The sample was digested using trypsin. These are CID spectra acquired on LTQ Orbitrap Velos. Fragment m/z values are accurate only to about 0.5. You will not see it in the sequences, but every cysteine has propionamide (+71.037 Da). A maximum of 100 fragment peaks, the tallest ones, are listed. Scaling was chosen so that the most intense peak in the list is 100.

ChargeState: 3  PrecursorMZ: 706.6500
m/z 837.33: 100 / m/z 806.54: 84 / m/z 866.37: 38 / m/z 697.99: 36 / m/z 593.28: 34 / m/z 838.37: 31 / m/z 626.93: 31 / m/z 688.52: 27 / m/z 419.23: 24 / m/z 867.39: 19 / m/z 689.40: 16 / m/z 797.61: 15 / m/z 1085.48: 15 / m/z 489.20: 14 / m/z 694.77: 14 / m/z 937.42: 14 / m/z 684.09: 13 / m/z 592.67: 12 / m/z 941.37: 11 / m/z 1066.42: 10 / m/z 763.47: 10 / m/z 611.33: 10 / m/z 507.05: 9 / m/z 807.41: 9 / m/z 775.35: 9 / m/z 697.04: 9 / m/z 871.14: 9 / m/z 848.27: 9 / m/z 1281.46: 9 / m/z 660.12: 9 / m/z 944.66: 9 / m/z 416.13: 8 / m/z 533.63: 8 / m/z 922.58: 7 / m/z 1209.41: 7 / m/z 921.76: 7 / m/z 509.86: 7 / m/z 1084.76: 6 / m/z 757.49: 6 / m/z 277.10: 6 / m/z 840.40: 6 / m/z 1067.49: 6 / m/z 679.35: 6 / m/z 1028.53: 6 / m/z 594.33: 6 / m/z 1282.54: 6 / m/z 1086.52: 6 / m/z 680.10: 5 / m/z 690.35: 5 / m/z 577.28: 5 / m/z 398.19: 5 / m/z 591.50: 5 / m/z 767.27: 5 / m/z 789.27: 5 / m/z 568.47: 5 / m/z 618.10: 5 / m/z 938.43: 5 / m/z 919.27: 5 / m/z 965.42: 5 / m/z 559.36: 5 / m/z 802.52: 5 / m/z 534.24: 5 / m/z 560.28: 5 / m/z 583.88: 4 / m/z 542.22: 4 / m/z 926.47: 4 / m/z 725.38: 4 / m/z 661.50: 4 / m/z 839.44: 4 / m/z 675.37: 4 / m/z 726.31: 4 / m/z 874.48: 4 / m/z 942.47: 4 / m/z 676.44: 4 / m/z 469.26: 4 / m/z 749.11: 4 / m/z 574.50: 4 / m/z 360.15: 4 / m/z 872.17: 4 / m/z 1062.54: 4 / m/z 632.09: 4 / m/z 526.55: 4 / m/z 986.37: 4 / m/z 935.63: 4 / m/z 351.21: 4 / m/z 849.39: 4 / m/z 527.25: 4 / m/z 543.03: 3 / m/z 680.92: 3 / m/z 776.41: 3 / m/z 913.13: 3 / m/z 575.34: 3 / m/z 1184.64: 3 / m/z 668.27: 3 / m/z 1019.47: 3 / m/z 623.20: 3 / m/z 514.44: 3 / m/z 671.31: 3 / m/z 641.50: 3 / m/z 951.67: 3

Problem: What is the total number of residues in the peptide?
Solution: Its length is 18 residues.

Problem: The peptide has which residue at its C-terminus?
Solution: K = lysine.

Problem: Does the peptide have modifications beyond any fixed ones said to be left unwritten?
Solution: Yes, list oxidation on M13.

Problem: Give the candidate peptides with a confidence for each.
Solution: ETFEPYVAESQPM(ox)PGYEK
Match confidence: almost certain

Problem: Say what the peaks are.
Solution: 360.15 (b3-H2O+); 419.23 (y7++); 489.20 (b4-H2O+); 507.05 (b4+); 533.63 (b9++); 593.28 (y5+); 594.33 (y5+ iso1); 626.93 (y11++); 763.47 (b13++); 767.27 (b6+); 806.54 (y14++); 837.33 (y7+); 838.37 (y7+ iso1); 848.27 (b7-H2O+); 849.39 (b7-H2O+ iso1); 866.37 (b7+); 867.39 (b7+ iso1); 871.14 (y15++); 937.42 (b8+); 938.43 (b8+ iso1); 944.66 (y16++); 965.42 (y8+); 1066.42 (b9+); 1067.49 (b9+ iso1); 1281.46 (b11+); 1282.54 (b11+ iso1)